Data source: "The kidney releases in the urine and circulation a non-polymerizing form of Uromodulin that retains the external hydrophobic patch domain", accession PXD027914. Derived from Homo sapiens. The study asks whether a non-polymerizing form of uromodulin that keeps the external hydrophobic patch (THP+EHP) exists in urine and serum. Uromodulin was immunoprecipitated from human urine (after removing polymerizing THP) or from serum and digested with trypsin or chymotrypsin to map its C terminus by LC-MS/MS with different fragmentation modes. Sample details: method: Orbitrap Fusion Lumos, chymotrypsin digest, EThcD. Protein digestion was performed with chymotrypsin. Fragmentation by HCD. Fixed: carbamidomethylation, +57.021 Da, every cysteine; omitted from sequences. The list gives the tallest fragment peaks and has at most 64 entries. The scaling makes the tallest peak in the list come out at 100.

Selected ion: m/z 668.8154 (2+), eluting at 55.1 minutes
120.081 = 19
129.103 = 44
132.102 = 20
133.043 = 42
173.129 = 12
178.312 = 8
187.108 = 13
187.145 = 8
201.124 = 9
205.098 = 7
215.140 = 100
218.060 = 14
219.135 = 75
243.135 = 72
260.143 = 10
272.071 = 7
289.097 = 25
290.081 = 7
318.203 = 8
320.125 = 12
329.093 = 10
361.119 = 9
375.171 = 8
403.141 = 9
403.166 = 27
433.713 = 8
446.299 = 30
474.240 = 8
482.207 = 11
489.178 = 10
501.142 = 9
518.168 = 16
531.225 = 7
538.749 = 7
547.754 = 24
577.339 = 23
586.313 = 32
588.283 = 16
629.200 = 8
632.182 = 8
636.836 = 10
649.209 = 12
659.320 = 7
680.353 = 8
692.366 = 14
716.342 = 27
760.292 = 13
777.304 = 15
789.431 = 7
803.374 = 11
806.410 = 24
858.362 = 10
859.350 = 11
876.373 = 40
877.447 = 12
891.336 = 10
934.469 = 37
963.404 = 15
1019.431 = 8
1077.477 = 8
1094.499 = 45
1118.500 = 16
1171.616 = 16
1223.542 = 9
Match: LECGANDMKVSL 0.99
Mods: only the fixed ones
Calculated monoisotopic mass: 1335.6163 Da
Error: -0.0 ppm
Matched intensity: 64%
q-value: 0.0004
Measured neutral mass: 1335.616 Da
Specificity: one end was not made by the enzyme
Residues the ladder does not order: none
Fragment matches: 132.102 [y1]; 219.135 [y2]; 318.203 [y3]; 446.299 [y4]; 577.339 [y5]; 692.366 [y6]; 806.410 [y7]; 877.447 [y8]; 934.469 [y9]; 1094.499 [y10]; 547.754 [y10++]; 1223.542 [y11]; 243.135 [b2]; 403.166 [b3]; 531.225 [b5]; 760.292 [b7]; 891.336 [b8]; 1019.431 [b9]; 1118.500 [b10]; 201.124 [y2-H2O]; 1077.477 [y10-NH3]; 538.749 [y10-H2O++]; 215.140 [a2]; 375.171 [a3]; 187.108 [internal VS]; 218.060 [internal CG]; 260.143 [internal MK]; 272.071 [internal EC-H2O]; 289.097 [internal CGA]; 290.081 [internal EC]; 361.119 [internal NDM]; 403.141 [internal CGAN]; 474.240 [internal DMKV]; 133.043 [Imm-C(cam)]